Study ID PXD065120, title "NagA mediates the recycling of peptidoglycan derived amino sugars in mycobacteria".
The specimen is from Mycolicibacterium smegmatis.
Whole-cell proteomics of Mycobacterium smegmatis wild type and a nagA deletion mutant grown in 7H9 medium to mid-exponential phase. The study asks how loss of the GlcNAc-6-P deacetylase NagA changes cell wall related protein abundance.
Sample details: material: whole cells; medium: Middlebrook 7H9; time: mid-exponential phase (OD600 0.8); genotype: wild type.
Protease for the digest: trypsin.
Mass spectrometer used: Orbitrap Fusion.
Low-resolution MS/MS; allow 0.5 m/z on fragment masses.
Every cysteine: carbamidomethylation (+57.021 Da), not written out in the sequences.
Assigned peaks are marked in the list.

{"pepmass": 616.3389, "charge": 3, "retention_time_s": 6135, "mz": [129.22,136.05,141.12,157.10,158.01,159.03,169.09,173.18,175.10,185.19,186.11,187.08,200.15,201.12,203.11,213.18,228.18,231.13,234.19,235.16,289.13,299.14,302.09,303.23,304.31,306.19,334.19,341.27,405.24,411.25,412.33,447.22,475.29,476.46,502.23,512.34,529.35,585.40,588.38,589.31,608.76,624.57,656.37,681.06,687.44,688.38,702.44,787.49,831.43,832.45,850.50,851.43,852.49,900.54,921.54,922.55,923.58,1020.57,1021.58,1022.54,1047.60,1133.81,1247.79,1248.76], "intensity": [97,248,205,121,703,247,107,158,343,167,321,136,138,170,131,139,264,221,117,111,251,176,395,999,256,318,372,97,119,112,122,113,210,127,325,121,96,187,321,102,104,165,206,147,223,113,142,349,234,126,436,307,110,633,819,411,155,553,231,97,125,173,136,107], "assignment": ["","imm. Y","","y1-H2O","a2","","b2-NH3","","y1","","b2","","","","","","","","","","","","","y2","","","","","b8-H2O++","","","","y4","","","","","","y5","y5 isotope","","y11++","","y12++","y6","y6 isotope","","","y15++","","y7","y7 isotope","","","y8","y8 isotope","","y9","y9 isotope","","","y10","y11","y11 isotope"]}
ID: NATEAINLVAYVLGDKR (prob. 99%)
Chemical formula: C81H135N23O26 | Mass error: +0.0 ppm | Matched intensity: 51% | Protein: Cysteine desulfurase (csd, I7FDC2) | Residues: 97-113 | Species: Mycolicibacterium smegmatis